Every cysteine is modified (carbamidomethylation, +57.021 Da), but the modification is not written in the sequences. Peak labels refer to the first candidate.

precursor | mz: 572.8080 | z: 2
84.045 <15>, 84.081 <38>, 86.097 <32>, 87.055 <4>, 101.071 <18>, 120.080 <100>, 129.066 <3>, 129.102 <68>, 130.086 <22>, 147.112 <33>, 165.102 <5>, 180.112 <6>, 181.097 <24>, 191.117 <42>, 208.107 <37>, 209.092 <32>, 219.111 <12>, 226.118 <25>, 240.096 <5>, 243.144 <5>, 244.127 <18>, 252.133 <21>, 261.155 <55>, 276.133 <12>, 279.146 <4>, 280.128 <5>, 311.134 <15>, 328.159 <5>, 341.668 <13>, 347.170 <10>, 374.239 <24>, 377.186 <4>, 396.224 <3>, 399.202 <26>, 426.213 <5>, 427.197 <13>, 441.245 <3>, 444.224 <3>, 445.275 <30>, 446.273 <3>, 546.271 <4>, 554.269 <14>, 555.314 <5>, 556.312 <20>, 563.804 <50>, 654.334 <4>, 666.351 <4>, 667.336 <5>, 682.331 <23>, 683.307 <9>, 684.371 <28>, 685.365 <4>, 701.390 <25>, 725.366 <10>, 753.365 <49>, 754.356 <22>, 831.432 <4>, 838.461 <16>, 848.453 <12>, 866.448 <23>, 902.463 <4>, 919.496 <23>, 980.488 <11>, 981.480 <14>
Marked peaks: [(147.112, "y1"), (261.155, "y2"), (374.239, "y3"), (445.275, "y4"), (701.390, "y6"), (848.453, "y7"), (919.496, "y8"), (226.118, "b2"), (444.224, "b4"), (129.102, "y1-H2O"), (130.086, "y1-NH3"), (243.144, "y2-H2O"), (244.127, "y2-NH3"), (556.312, "y5-NH3"), (684.371, "y6-NH3"), (831.432, "y7-NH3"), (902.463, "y8-NH3"), (208.107, "b2-H2O"), (209.092, "b2-NH3"), (279.146, "b3-H2O"), (280.128, "b3-NH3"), (426.213, "b4-H2O"), (427.197, "b4-NH3"), (554.269, "b5-H2O"), (682.331, "b6-H2O"), (683.307, "b6-NH3"), (753.365, "b7-H2O"), (754.356, "b7-NH3"), (866.448, "b8-H2O"), (980.488, "b9-H2O"), (981.480, "b9-NH3"), (101.071, "a1"), (563.804, "prec-H2O++"), (191.117, "int(AF-CO)"), (219.111, "int(AF)"), (276.133, "int(FQ)"), (328.159, "int(QQA)"), (347.170, "int(AFQ)"), (441.245, "int(QQAL)"), (84.045, "imm Q-NH3"), (84.081, "imm K-NH3"), (86.097, "imm L/I"), (87.055, "imm N"), (120.080, "imm F")]
Peptide: QPAFQQALNK
ID confidence: 99%
Could also be: none in contention
Chemical formula: C51H81N15O15
Calculated monoisotopic mass: 1143.6037 Da
Mass error: -1.9 ppm
Matched intensity: 85%
Residues the ladder does not order: Q1-P2

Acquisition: Sample: Mytilus edulis. Experimental condition: material: digestive gland mitochondria; extract: phosphoprotein enrichment; treatment: normoxic control. Digestion: trypsin. Note that the instrument was Q Exactive.